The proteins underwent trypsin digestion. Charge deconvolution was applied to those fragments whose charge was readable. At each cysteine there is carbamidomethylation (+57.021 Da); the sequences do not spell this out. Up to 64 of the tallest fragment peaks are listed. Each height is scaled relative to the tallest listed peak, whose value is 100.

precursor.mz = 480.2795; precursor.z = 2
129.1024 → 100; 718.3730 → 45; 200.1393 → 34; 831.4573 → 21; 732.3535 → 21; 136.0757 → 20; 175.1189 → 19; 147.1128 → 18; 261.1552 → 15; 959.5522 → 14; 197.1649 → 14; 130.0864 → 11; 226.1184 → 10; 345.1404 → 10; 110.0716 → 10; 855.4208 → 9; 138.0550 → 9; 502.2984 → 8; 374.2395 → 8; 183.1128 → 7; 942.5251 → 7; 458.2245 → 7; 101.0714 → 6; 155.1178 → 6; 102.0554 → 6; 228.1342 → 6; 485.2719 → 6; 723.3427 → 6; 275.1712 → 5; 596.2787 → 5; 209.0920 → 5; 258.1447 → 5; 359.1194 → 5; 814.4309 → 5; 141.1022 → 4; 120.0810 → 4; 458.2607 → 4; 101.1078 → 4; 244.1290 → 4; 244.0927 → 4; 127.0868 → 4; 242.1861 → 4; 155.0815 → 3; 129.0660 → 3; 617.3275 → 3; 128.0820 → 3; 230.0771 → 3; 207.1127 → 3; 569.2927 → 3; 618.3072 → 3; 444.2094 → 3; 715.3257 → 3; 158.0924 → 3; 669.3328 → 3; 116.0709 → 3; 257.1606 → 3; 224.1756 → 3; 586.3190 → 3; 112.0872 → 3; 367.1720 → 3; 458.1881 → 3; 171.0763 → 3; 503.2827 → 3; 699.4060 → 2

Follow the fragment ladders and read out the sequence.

The 2+ precursor ion, m/z 480.2795, has neutral mass 958.544 Da.

Stepping through the y ions from the C-terminus, beginning from water plus a proton (19.018):
y1 147.1128: +128.0950 = K
y2 261.1552: +114.0424 = N
y3 374.2395: +113.0843 = L/I
y4 502.2984: +128.0589 = Q
y5 617.3275: +115.0291 = D
y6 718.3730: +101.0455 = T
y7 831.4573: +113.0843 = L/I
Remainder from the last y ion to MH+: 128.09 = K

In the b series, reading runs from the N-terminus and begins at a proton (1.007):
b2 242.1861: +241.1788 = possibly K + L/I (order not shown)
b4 458.2607: +216.0746 = possibly D + T, or E + S (order not shown)
b5 586.3190: +128.0583 = Q
b6 699.4060: +113.0870 = L/I
Subtracting water and the last b ion from MH+: 242.14 = possibly E + L/I, or K + N (order not shown)

Answer: the peptide is KITDQLNK, with calculated mass 958.545 Da. Note that the steps do not separate L from I.

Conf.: confident, 99%
Fragment assignments:
- immonium Q, 101.0714
- a1, 101.1078
- y1-18, 129.1024
- y1-17, 130.0864
- y1, 147.1128
- b2-18, 224.1756
- b2, 242.1861
- y2-17, 244.1290
- y2, 261.1552
- internal TDQ, 345.1404
- y3, 374.2395
- internal ITDQ, 458.2245
- b4, 458.2607
- y4-17, 485.2719
- y4, 502.2984
- b5-17, 569.2927
- b5, 586.3190
- y5, 617.3275
- b6, 699.4060
- y6, 718.3730
- y7-17, 814.4309
- y7, 831.4573
- prec, 959.5522